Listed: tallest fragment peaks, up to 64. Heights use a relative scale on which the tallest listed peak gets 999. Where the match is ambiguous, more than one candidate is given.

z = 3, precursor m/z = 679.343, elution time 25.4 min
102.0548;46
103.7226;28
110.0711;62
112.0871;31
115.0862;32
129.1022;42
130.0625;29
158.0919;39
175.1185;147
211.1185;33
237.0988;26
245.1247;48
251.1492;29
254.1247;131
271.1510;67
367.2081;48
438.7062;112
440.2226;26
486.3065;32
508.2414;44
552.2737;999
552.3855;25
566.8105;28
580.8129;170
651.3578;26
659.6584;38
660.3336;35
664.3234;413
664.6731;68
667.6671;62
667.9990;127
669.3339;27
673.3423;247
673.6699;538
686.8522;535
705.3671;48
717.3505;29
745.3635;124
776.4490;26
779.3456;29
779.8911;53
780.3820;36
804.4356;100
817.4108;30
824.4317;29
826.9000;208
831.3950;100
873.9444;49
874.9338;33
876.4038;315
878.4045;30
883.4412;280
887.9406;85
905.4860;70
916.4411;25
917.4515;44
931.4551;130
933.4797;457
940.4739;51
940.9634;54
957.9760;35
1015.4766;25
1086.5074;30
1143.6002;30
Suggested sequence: NRIYGTVEARPDWCISR
Chance of being right: 0.99
Elemental formula: C88H138N28O26S; Calculated monoisotopic mass: 2035.0058 Da; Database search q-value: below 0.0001; Source protein: Isoleucine--tRNA ligase (ileS, B2UM84); Measured neutral mass: 2035.007 Da; Residues whose order the peaks leave open: N1-R2, G5-T6, A9-R10
Fragment matches: imm. E 102.0548, imm. R-NH3 112.0871, y1-NH3 158.0919, y1 175.1185, y2-NH3 245.1247, b2-NH3 254.1247, b2 271.1510, b3-NH3 367.2081, y7²⁺ 438.7062, internal-ARPD 440.2226, y8-NH3²⁺ 508.2414, y9²⁺ 552.2737, b10²⁺ 580.8129, y5 664.3234, precursor-H2O³⁺ 673.3423, precursor-NH3³⁺ 673.6699, b12²⁺ 686.8522, b6 705.3671, y13²⁺ 745.3635, y6 779.3456, b13²⁺ 779.8911, b7 804.4356, y14²⁺ 826.9000, b14²⁺ 831.3950, y7 876.4038, y15²⁺ 883.4412, b15²⁺ 887.9406, a8 905.4860, b16²⁺ 931.4551, b8 933.4797, y8-NH3 1015.4766, y9-NH3 1086.5074, b10-NH3 1143.6002

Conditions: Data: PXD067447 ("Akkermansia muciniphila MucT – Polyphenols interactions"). Derived from Akkermansia muciniphila ATCC BAA-835. Experimental condition: strain: MucT (ATCC BAA-835); material: cells; medium: basal medium; treatment: vehicle control; time: 12 h. Proteolysis: trypsin. The instrument in this experiment was Orbitrap Exploris 480; ions were fragmented by HCD.